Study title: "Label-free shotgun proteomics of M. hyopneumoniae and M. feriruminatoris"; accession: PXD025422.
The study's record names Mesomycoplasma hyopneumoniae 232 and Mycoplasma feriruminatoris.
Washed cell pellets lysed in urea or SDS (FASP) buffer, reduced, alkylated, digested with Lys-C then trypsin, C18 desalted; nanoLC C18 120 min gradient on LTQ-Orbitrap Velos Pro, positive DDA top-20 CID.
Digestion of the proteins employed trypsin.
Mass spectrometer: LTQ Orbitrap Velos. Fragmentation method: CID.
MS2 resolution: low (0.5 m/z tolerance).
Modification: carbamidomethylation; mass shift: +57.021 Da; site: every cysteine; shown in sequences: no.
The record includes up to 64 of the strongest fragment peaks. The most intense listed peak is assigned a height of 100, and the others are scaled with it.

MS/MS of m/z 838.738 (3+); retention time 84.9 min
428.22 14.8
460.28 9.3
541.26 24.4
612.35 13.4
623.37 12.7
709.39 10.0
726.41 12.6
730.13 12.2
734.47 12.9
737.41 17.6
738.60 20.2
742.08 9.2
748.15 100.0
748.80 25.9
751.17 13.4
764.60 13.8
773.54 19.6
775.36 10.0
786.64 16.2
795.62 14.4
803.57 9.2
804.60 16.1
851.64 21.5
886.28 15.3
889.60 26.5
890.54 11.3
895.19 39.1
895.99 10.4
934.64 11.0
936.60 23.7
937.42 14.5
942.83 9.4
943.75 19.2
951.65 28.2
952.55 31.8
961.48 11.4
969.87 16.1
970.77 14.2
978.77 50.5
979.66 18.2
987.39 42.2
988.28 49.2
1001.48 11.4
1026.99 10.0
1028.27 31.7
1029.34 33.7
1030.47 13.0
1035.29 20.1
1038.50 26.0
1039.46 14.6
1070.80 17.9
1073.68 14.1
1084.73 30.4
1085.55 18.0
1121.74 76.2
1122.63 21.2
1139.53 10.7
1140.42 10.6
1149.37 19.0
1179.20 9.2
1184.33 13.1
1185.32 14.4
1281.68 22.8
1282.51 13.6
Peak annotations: 460.28 y4, 623.37 y5 +Y, 737.41 y6 +N, 951.65 y8 +LT, 1038.50 y9 +S, 1139.53 y10 +T, 895.19 y15++, 987.39 y17++ +AN, 428.22 b4, 541.26 b5 +I, 612.35 b6 +A, 726.41 b7 +N, 1028.27 b18++, 1084.73 b19++ +L, 1149.37 b20++ +E, 709.39 b7-NH3, 773.54 b14-H2O++, 889.60 b16++ or b8, 1039.46 y9 13C
Putative peptide: IDQAIANYQDDQTSLTNYLEAK (99%)
Theoretical neutral mass: 2513.1922 Da; Share of listed intensity explained: 30%; Bonds covered: 12 of 21; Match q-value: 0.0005; Measured neutral mass: 2513.192 Da; Residues the ladder does not order: I1-A4, Y8-Q12, L15-T16, A21-K22